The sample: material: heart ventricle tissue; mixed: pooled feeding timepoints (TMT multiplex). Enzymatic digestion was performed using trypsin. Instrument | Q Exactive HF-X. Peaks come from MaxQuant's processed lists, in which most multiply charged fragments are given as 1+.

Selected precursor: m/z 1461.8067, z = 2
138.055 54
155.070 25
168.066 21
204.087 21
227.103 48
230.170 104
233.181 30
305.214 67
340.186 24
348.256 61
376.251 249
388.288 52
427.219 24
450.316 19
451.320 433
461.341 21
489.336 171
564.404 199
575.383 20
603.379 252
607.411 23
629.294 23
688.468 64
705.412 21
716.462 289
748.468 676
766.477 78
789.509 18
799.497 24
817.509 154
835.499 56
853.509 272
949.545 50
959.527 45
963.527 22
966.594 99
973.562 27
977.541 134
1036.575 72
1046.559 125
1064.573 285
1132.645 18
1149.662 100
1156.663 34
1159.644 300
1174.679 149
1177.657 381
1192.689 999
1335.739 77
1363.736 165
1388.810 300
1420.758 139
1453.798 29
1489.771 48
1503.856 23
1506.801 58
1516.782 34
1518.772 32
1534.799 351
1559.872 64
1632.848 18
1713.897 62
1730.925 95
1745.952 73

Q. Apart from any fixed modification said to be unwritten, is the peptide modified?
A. Yes: a TMTpro tag on the N-terminus, carbamidomethylation on C6, oxidation on W18 and a TMTpro tag on K20.

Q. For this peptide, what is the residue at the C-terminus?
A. Lysine [K].

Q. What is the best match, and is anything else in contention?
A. (+304.21)-ALNLTC(+57.02)SIWGNPVPEISW(+15.99)LK(+304.21), highly likely, 90%

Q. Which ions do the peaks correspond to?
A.
  227.103 internal PE
  305.214 intact tag
  340.186 internal PEI
  348.256 a(1)
  376.251 b(1)
  427.219 internal PEIS
  451.320 y(1)
  461.341 a(2)
  489.336 b(2)
  564.404 y(2)
  575.383 a(3)
  603.379 b(3)
  629.294 internal PEISW(+15.99)
  688.468 a(4)
  716.462 b(4)
  748.468 y(3)-H2O
  766.477 y(3)
  789.509 a(5)
  799.497 b(5)-H2O
  817.509 b(5)
  835.499 y(4)-H2O
  853.509 y(4)
  949.545 a(6)
  959.527 b(6)-H2O
  966.594 y(5)
  977.541 b(6)
  1036.575 a(7)
  1046.559 b(7)-H2O
  1064.573 b(7)
  1149.662 a(8)
  1159.644 b(8)-H2O
  1174.679 y(7)-H2O
  1177.657 b(8)
  1192.689 y(7)
  1335.739 a(9)
  1363.736 b(9)
  1388.810 y(9)
  1420.758 b(10)
  1506.801 a(11)
  1516.782 b(11)-H2O
  1534.799 b(11)
  1559.872 y(11)
  1713.897 b(13)-NH3
  1730.925 b(13)
  1745.952 y(12)

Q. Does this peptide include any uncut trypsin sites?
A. No site was missed.